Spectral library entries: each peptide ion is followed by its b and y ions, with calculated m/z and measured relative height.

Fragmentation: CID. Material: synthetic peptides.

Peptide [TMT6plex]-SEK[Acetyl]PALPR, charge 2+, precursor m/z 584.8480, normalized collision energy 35
175.119 5 y1
272.172 13 y2
317.202 11 b1
357.205 12 b4++
385.256 5 y3
392.724 8 b5++
446.245 47 b2
449.266 2 b6++
456.293 4 y4
497.792 1 b7++
553.346 52 y5
616.350 71 b3
713.403 5 b4
723.451 79 y6
784.440 55 b5
852.494 23 y7
897.524 100 b6
994.577 10 b7

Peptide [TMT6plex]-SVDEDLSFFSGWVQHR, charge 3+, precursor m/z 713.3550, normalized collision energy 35
220.622 1 y3++
312.178 10 y2
317.202 15 b1
363.196 5 y5++
391.706 12 y6++
416.271 26 b2
435.222 19 y7++
440.236 33 y3
508.757 18 y8++
531.298 21 b3
539.305 46 y4
582.291 23 y9++
625.807 17 y10++
660.340 18 b4
682.349 58 y11++
725.384 28 y5
739.862 8 y12++
775.367 77 b5
782.406 76 y6
861.897 3 y14++
869.438 100 y7
888.451 38 b6
911.431 15 y15++
975.483 55 b7
982.473 50 b15++
1016.506 44 y8
1122.552 35 b8
1163.574 12 y9
1250.607 6 y10
1269.620 10 b9
1356.652 5 b10
1413.674 8 b11
1599.753 1 b12

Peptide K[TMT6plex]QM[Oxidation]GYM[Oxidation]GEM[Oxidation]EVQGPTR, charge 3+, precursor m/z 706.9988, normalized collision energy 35
317.183 2 b3++
345.694 2 b4++
373.219 10 y3
427.226 8 b5++
430.241 71 y4
467.227 3 y8++
486.324 9 b2
500.743 11 b6++
529.254 4 b7++
531.748 3 y9++
558.299 38 y5
560.259 10 y10++
593.775 17 b8++
633.359 16 b3
657.368 15 y6
667.293 18 b9++
690.381 24 b4
715.308 2 y12++
731.814 17 b10++
743.819 7 y13++
781.349 64 b11++
786.410 7 y7
817.336 7 y14++
845.378 100 b12++
853.444 5 b5
873.889 19 b13++
933.446 12 y8
972.939 15 b15++
1000.479 4 b6
1057.501 2 b7
1062.488 2 y9
1119.510 13 y10
1186.543 1 b8
1266.545 5 y11